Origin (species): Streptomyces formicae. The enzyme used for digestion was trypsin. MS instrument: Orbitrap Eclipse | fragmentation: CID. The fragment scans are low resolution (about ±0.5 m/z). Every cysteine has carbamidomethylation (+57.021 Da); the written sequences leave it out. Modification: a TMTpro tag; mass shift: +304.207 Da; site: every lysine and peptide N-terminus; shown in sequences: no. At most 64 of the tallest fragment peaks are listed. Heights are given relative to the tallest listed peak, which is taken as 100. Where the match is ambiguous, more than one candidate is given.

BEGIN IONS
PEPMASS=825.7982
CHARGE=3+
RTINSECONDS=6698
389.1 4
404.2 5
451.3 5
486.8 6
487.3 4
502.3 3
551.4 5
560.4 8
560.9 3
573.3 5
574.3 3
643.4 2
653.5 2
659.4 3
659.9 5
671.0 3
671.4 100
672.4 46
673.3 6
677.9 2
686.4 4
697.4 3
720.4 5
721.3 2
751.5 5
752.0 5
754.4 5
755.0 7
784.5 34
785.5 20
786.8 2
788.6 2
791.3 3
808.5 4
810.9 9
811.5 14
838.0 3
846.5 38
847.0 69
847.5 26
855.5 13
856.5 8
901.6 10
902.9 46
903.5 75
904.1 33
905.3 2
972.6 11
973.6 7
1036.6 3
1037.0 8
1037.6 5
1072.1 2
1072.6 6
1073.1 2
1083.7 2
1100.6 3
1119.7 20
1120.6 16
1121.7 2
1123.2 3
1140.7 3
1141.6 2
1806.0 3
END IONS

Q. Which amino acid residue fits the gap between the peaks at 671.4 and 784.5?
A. Gap: 113.1 | Match: leucine or isoleucine (L/I) | Residue mass: 113.1

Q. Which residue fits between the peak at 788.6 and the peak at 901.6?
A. Peak-to-peak difference 113.0; matches leucine or isoleucine (L/I), residue mass 113.1.

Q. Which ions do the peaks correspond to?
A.
m/z 404.2: y4
m/z 560.4: b3
m/z 653.5: y7-H2O
m/z 671.4: y7
m/z 672.4: y7 M+1
m/z 754.4: b12^2+
m/z 784.5: y8
m/z 785.5: y8 M+1
m/z 788.6: b5
m/z 810.9: b13^2+
m/z 846.5: b14^2+
m/z 855.5: y9
m/z 856.5: y9 M+1
m/z 901.6: b6
m/z 902.9: b15^2+
m/z 972.6: b7
m/z 973.6: b7 M+1
m/z 1036.6: b18^2+
m/z 1072.1: b19^2+
m/z 1083.7: y11
m/z 1119.7: b8
m/z 1120.6: b8 M+1
m/z 1140.7: y12
m/z 1141.6: y12 M+1

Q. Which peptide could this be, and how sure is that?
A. LAADLLAFSEGDLALPGLATGR
Estimated probability: 99%

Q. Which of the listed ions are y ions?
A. y4, y7, y8, y9, y11 and y12.

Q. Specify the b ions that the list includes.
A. b3, b5, b6, b7, b8, b12, b13, b14, b15, b18 and b19.

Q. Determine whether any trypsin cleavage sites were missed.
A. None.

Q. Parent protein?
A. Malonyl CoA-acyl carrier protein transacylase (KY5_7334, A0A291QLB3), residues 277 to 298.